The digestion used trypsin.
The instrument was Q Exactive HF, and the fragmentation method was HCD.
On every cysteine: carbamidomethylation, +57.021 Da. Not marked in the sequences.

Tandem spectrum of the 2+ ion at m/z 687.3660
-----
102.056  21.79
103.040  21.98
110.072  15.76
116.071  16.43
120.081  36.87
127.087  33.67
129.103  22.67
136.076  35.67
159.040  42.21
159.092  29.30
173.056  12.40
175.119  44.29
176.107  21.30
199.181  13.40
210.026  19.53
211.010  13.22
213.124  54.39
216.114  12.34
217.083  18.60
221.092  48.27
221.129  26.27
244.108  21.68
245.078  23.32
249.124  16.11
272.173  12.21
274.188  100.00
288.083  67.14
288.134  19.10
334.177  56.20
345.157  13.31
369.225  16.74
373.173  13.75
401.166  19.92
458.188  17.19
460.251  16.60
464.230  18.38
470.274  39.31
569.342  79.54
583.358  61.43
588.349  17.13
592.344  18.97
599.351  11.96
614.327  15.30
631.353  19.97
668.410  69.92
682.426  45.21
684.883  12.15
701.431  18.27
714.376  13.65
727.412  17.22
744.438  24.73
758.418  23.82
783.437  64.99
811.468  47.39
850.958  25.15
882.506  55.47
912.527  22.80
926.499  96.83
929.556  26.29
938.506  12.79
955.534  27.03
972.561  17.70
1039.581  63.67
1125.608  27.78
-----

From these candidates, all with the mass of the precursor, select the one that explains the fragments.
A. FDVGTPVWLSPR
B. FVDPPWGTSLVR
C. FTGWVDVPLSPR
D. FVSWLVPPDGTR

Answer: C
A count of matched b and y ions gives 3 for A, 2 for B, 8 for C and 3 for D.

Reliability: 0.99
Peak assignments:
| m/z | ion |
|---|---|
| 175.119 | y1+ |
| 272.173 | y2+ |
| 569.342 | y5+ |
| 668.410 | y6+ |
| 783.437 | y7+ |
| 882.506 | y8+ |
| 1125.608 | y10+ |
| 249.124 | b2+ |
| 288.134 | b3-H2O+ |
| 221.129 | a2+ |
| 345.157 | internal-TGW |
| 120.081 | imm(F) |
| 159.092 | imm(W) |